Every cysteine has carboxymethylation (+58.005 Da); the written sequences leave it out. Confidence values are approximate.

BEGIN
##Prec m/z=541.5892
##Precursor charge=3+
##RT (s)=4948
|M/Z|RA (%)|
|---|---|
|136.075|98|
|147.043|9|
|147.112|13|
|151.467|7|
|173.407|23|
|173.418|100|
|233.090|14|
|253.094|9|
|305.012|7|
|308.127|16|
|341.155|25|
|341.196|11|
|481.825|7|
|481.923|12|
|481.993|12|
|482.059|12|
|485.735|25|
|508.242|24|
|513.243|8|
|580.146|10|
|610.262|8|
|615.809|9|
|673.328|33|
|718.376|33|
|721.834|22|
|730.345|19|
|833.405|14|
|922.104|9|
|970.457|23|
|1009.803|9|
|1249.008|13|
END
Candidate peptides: {"YNDFLHDPLSLCK": "99%"}
Modifications: only the fixed ones
Molecular formula: C73H107N17O23S
Calculated monoisotopic mass: 1621.7446 Da
Precursor mass error: +0.7 ppm
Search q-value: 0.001
Organism: Homo sapiens
Neutral mass: 1621.746 Da
Annotation: {"136.075": "imm(Y)", "147.112": "y1", "253.094": "int. HD", "308.127": "y2", "485.735": "y8^2", "508.242": "y4", "513.243": "int. DFLH", "615.809": "y10^2", "673.328": "y11^2", "718.376": "y6", "721.834": "y12-NH3^2", "730.345": "y12^2", "833.405": "y7", "970.457": "y8"}

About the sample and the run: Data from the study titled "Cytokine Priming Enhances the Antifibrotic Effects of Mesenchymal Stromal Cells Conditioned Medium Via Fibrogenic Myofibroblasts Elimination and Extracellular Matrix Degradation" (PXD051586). The sample was obtained from Homo sapiens. Sample details: strain: adipose-derived mesenchymal stromal cells; material: conditioned medium; treatment: none (resting); extract: proteins retained on 3 kDa filter. Proteins were cut into peptides with trypsin. Acquisition was done on Orbitrap Fusion.